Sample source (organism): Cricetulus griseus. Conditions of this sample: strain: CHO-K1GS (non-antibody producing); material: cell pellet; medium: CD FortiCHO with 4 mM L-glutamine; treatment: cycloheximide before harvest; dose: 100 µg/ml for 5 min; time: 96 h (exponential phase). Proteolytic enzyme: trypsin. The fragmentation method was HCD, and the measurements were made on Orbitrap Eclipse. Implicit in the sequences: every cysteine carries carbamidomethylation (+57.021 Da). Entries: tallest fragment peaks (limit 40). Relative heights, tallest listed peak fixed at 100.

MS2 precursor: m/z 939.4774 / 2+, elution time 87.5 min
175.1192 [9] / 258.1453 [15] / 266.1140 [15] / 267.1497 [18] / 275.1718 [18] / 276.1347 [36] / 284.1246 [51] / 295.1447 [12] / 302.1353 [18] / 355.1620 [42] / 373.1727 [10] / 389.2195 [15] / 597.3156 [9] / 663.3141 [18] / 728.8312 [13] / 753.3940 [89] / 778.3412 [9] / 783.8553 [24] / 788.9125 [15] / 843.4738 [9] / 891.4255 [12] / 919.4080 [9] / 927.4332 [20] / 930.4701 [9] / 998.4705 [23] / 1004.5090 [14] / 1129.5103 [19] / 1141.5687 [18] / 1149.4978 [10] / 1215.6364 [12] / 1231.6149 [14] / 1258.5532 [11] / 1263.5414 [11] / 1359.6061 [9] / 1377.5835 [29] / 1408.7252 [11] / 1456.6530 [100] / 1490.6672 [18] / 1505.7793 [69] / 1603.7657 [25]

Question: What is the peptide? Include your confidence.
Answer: (+42.01)-GTTAPGPIHLLDLCDQK (confidence 0.99)

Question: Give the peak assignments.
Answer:
258.1453 y2-17
275.1718 y2
284.1246 b3-18
302.1353 b3
355.1620 b4-18
373.1727 b4
663.3141 y5
753.3940 y13^2
778.3412 y6
788.9125 y14^2
891.4255 y7
930.4701 precursor-18^2
1004.5090 y8
1141.5687 y9
1215.6364 b12
1408.7252 y12
1505.7793 y13
Probable co-eluting peptide: FFQPTEMASQDFFQR (2+, m/z 939.93): y1 175.1192, b2 295.1447, y4 597.3156, y7 927.4332, y8 998.4705, y9 1129.5103, y10 1258.5532, y11 1359.6061, y12 1456.6530